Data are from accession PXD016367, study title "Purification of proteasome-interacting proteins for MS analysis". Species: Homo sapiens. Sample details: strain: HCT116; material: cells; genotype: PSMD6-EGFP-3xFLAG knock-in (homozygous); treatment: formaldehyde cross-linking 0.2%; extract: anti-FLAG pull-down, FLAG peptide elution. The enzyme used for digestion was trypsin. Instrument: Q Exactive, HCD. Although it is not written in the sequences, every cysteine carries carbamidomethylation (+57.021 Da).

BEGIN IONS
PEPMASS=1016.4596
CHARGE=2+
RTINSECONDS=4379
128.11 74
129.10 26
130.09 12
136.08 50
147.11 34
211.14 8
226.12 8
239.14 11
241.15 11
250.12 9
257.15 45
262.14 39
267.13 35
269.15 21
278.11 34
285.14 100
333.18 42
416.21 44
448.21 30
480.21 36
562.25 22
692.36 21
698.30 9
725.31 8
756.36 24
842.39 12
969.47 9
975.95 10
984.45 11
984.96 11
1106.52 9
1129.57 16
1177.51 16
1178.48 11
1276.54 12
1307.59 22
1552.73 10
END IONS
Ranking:
1. [Acetyl]-LEYNYNSHNVYIM[Oxidation]ADK (prob. 85%)
Modified residues: acetylation on the N-terminus and oxidation on M13
Molecular formula: C90H130N22O30S
Monoisotopic mass: 2030.9044 Da
Mass error: +0.1 ppm
Matched intensity: 85%
Bonds covered: 12 of 15
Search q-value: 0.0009
Source protein: Green fluorescent protein (GFP, P42212)
Taxon: Aequorea victoria
Peak annotations: 147.11: y1 | 262.14: y2 | 333.18: y3 | 480.21: y4 | 756.36: y6 | 969.47: y8 | 1106.52: y9 | 1307.59: y11 | 285.14: b2 | 448.21: b3 | 562.25: b4 | 725.31: b5 | 1177.51: b9 | 1276.54: b10 | 1552.73: b12 | 129.10: y1-H2O | 130.09: y1-NH3 | 416.21: y4-CH4SO | 692.36: y6-CH4SO | 267.13: b2-H2O | 128.11: a1 | 257.15: a2 | 250.12: internal-YN-CO | 278.11: internal-YN | 136.08: immonium Y